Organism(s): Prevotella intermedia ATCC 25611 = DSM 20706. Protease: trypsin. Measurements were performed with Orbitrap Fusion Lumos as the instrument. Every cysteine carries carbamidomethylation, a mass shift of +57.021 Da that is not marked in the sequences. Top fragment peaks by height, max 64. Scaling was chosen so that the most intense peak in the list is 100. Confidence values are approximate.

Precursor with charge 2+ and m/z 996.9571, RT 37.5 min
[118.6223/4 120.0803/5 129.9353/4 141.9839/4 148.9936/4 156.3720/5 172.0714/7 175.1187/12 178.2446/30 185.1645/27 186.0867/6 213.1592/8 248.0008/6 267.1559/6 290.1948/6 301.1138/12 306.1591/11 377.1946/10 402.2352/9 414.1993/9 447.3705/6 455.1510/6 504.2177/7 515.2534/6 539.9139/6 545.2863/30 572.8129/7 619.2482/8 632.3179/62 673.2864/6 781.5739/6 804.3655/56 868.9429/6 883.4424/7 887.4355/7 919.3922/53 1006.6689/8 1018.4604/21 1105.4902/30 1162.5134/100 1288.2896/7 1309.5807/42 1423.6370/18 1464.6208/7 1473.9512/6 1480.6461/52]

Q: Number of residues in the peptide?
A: 20 residues.

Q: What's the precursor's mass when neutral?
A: (m/z − 1.00728) × 2 = 1991.900 Da.

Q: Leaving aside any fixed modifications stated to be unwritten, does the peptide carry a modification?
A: None to report.

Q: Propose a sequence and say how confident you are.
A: LVDGQGNFGSVDGDSPAAMR
Probability: 99%
Other possibilities: nothing close

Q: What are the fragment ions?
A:
120.08,immonium F
172.07,GN internal
175.12,y1
185.16,a2
186.09,GQ internal
213.16,b2
301.11,DGQ internal
306.16,y2
377.19,y3
545.29,y5
632.32,y6
804.37,y8
919.39,y9
1018.46,y10
1105.49,y11
1162.51,y12
1309.58,y13
1423.64,y14
1480.65,y15

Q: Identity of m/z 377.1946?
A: The ion y3 gives the peak at m/z 377.1946; it corresponds to the last 3 residues (AMR), charge 1+.